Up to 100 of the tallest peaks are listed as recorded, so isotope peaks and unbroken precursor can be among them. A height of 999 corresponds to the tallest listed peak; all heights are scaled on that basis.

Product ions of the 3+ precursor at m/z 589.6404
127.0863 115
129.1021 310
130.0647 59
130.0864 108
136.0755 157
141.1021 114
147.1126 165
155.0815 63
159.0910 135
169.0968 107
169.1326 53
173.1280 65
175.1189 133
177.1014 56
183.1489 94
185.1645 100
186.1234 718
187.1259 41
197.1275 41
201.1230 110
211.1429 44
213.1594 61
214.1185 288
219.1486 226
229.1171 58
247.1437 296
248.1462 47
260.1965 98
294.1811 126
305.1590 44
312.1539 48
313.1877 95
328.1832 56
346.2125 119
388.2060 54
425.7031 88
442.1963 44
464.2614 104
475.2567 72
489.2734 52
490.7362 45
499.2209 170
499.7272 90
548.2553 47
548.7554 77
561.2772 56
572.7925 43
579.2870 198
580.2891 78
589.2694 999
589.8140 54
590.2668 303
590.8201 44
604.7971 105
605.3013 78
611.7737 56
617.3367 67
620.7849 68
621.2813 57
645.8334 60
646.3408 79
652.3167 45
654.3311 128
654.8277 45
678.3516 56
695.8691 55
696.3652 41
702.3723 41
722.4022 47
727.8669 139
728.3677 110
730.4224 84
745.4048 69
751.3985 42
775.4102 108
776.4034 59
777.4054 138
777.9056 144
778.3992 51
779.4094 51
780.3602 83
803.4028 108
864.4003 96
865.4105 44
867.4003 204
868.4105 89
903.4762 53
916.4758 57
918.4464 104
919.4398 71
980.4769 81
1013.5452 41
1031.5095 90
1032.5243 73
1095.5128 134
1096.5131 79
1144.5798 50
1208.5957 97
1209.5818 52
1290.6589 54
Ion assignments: a2 at 186.12 | y1-H2O at 129.10 | b2 at 214.12 | y8 at 867.40 | y1 at 147.11 | y14++ M+1 at 777.91 | y13++ at 727.87 | y14++ at 777.41 | y10 at 1095.51 | y12++ at 654.33 | internal VVF at 346.21 | y13++ M+1 at 728.37 | y1-NH3 at 130.09 | y8-CH4SO at 803.40 | y11++ at 604.80 | y11 at 1208.60 | b3 at 313.19 | y10-CH4SO at 1031.51 | y8 M+1 at 868.41 | y7 at 780.36 | y9 at 980.48 | y12-NH3++ M+1 at 646.34 | y10 M+1 at 1096.51 | y11++ M+1 at 605.30 | internal FVID at 475.26 | y14-CH4SO++ at 745.40 | y12-NH3++ at 645.83 | y9-CH4SO at 916.48 | internal VID at 328.18 | y13-CH4SO++ at 695.87 | y12-NH3 at 1290.66 | y4 at 489.27 | y10++ at 548.26 | y9++ at 490.74 | y12++ M+1 at 654.83 | a2 M+1 at 187.13 | y13-CH4SO++ M+1 at 696.37
Putative peptide: NVVFVIDISGSM[Oxidation]RGQ[Deamidated]K
Match probability: 95%
Alternatives: none close
Elemental formula: C76H127N21O25S
Mass error: -2.2 ppm
Intensity explained: 41%
Bond coverage: 10 of 15
Organism: Homo sapiens
Stretches of unproven order: N1-V2, G10-M12, R13-Q15

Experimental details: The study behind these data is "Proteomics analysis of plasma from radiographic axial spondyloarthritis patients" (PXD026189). Source species: Homo sapiens. Plasma depleted of six abundant proteins (Hu6 affinity cartridge), short SDS-PAGE migration, single band excised, trypsin digestion, label-free LC-MS/MS on Q Exactive HF. Recorded for this sample: material: depleted plasma; treatment: adalimumab; clinical group: axial spondyloarthritis, non-responder. Cleavage enzyme: trypsin. Data acquired on Q Exactive HF.